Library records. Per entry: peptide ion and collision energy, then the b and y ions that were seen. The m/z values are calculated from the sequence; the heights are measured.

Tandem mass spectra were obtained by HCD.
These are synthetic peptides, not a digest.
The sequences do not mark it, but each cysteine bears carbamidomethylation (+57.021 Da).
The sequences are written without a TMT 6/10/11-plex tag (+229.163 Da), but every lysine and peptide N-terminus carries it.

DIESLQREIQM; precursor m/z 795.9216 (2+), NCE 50
150.058 80 <y1>, 278.117 30 <y2>, 345.197 1000 <b1>, 458.281 230 <b2>, 536.303 20 <b7++>
587.324 400 <b3>, 674.356 340 <b4>, 787.440 60 <b5>, 915.498 30 <b6>, 1246.646 10 <y10>

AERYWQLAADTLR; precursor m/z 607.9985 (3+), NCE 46
175.119 1000 <y1>, 288.203 110 <y2>, 293.679 240 <b3++>, 301.207 150 <b1>, 375.211 40 <b4++>
389.251 700 <y3>, 430.250 150 <b2>, 444.251 10 <y8++>, 468.250 50 <b5++>, 504.278 60 <y4>
532.280 280 <b6++>, 575.315 180 <y5>, 586.351 20 <b3>, 588.822 140 <b7++>, 624.340 150 <b8++>
646.352 200 <y6>, 659.859 60 <b9++>, 696.873 10 <y11++>, 717.372 230 <b10++>, 749.414 20 <b4>
759.436 110 <y7>, 887.495 50 <y8>, 935.494 20 <b5>, 1063.552 20 <b6>, 1073.574 30 <y9>
1236.637 20 <y10>

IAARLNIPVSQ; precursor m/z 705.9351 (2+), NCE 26
147.076 130 <y1>, 234.108 520 <y2>, 343.254 270 <b1>, 414.291 80 <b2>, 430.230 1000 <y4>
434.782 100 <b6++>, 485.328 20 <b3>, 491.324 420 <b7++>, 539.850 280 <b8++>, 543.314 80 <y5>
589.385 890 <b9++>, 632.901 970 <b10++>, 641.430 70 <b4>, 754.514 30 <b5>, 868.557 70 <b6>
981.641 780 <b7>, 997.579 90 <y9>, 1068.616 390 <y10>, 1177.762 300 <b9>